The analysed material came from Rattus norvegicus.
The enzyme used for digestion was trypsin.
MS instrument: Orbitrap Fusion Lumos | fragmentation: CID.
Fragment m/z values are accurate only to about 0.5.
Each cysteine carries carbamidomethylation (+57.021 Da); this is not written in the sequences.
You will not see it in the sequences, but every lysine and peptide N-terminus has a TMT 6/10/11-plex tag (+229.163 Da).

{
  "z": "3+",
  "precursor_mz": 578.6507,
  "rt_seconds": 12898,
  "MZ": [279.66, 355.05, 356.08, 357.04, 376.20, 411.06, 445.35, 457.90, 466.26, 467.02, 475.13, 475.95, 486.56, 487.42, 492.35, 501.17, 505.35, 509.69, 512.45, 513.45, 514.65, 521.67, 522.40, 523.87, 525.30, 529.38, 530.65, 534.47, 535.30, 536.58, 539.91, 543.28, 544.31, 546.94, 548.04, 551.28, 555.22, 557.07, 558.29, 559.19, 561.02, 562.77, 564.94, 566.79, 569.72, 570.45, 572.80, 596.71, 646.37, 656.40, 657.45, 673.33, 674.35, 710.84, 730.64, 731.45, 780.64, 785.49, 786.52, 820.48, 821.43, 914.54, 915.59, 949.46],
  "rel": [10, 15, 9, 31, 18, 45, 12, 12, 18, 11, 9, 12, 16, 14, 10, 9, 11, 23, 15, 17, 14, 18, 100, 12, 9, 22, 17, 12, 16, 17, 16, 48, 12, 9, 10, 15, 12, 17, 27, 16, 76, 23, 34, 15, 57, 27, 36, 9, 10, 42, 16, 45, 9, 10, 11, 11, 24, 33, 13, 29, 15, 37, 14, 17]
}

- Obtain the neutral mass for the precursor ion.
  1732.930 Da, found by subtracting 1.00728 from the m/z and multiplying the difference by 3.

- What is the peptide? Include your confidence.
  LSLLEEFDFHVR (99%)

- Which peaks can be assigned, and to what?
  411.06: y6++ or y3, 457.90: b6++, 475.13: y7++, 522.40: b7-H2O++, 525.30: b3-H2O, 539.91: y8++, 543.28: b3, 544.31: b3 isotope, 558.29: y4, 572.80: prec-H2O+++, 656.40: b4, 657.45: b4 isotope, 673.33: y5, 674.35: y5 isotope, 780.64: b11++, 785.49: b5, 786.52: b5 isotope, 820.48: y6, 821.43: y6 isotope, 914.54: b6, 915.59: b6 isotope, 949.46: y7

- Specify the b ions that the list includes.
  b3, b4, b5, b6 and b11.

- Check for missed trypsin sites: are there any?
  No missed cleavages.

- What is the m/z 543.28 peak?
  Assignment for m/z 543.28: b3, i.e. the first 3 residues (LSL), charge 1+.